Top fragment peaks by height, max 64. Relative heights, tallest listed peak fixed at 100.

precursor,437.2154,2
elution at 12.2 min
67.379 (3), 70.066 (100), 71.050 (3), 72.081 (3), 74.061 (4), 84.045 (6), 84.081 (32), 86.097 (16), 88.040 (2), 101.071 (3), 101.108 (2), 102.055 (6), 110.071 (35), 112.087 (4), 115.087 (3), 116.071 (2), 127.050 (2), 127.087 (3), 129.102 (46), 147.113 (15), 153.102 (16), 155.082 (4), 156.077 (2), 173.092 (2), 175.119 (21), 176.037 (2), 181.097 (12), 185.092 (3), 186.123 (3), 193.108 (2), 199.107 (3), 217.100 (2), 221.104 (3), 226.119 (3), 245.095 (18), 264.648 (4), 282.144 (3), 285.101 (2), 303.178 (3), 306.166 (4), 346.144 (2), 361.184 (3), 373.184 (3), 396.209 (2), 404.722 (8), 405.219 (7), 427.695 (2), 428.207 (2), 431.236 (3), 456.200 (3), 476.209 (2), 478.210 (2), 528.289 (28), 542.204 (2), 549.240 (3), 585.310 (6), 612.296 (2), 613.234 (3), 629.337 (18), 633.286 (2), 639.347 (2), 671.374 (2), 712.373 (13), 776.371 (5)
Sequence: PM(ox)TPQQR [99%]
Formula: C35H60N12O12S | Precursor error: -1.4 ppm | Backbone bonds with an ion: 6 of 6 | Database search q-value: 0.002 | Neutral mass: 872.416 Da
Labelled peaks: 70.066 = imm P; 74.061 = imm T; 84.045 = imm Q-NH3; 101.071 = imm Q; 112.087 = imm R-NH3; 175.119 = y1+; 181.097 = b2-CH4SO+; 217.100 = a2+; 245.095 = b2+; 264.648 = y4++; 282.144 = b3-CH4SO+; 303.178 = y2+; 306.166 = y5-H2O++; 346.144 = b3+; 405.219 = prec-CH4SO++; 428.207 = prec-H2O++; 431.236 = y3+; 528.289 = y4+; 629.337 = y5+; 712.373 = y6-CH4SO+; 776.371 = y6+

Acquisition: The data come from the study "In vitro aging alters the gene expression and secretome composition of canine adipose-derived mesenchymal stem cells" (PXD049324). The analysed material came from Canis lupus familiaris. The study asks how in vitro aging (serial passaging) of canine adipose-derived mesenchymal stem cells changes their gene expression and secretome. Conditioned serum-free medium was collected from cells of six donors at passages 3 and 6 and analysed by LC-MS/MS proteomics. Sample conditions: strain: adipose-derived mesenchymal stem cells; material: secretome (conditioned culture medium); health: healthy donor; medium: serum-free DMEM low glucose, 48 h; extract: TCA/deoxycholate protein precipitation, trypsin digest. Proteins were proteolysed with trypsin. The instrument was Q Exactive Plus.